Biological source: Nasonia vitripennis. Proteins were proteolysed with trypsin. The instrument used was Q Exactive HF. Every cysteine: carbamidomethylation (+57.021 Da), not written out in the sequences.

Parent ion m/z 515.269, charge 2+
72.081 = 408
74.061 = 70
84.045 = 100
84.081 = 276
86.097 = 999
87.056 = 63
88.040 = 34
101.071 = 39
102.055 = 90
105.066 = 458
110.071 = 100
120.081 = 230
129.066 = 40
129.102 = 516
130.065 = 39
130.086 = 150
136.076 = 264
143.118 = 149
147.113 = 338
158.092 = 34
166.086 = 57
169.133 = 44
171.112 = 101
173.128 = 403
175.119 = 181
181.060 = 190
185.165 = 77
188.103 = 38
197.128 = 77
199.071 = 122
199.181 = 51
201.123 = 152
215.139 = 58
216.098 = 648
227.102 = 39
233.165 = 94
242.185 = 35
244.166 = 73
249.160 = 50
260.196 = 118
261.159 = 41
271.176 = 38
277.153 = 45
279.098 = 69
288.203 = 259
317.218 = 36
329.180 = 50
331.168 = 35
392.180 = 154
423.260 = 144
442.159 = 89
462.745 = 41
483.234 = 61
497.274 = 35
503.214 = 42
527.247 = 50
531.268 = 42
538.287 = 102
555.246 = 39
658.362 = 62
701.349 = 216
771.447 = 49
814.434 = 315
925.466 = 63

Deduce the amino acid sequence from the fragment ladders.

The precursor, m/z 515.269 with charge state 2+, has neutral mass 1028.523 Da.

Starting from water plus a proton (19.018), the y series reads from the C-terminus:
y1 147.113: +128.095 = K
y2 260.196: +113.083 = L/I
y3 423.260: +163.064 = Y
y4 538.287: +115.027 = D
y5 701.349: +163.062 = Y
y6 814.434: +113.085 = L/I
Gap between the last y ion and the whole peptide (MH+): 215.10 = a gap, perhaps N + T, or Q + S

We read the b series from the N-terminus, starting from a proton (1.007):
b2 216.098: +215.091 = a gap, perhaps N + T, or Q + S
b3 329.180: +113.082 = L/I

From these steps alone: (215.091 Da)LYDYLK. L = Leu or Ile.

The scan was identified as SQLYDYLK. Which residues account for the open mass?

SQ weighs 215.091, for the gap of 215.091.
Peptide mass: 1028.518 Da (calculated).

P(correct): 99%
Peaks accounted for: 86.097 Imm-L/I, 216.098 b2, 129.102 y1-H2O, 147.113 y1, 814.434 y6, 84.081 Imm-K-NH3, 136.076 Imm-Y, 701.349 y5, 392.180 int. LYD, 130.086 y1-NH3, 423.260 y3, 199.071 b2-NH3, 260.196 y2, 538.287 y4, 84.045 Imm-Q-NH3, 442.159 int. YDY, 925.466 y7-NH3, 329.180 b3, 462.745 y7-H2O(2+), 101.071 Imm-Q, 555.246 int. LYDY, 188.103 a2, 242.185 y2-H2O, 88.040 Imm-D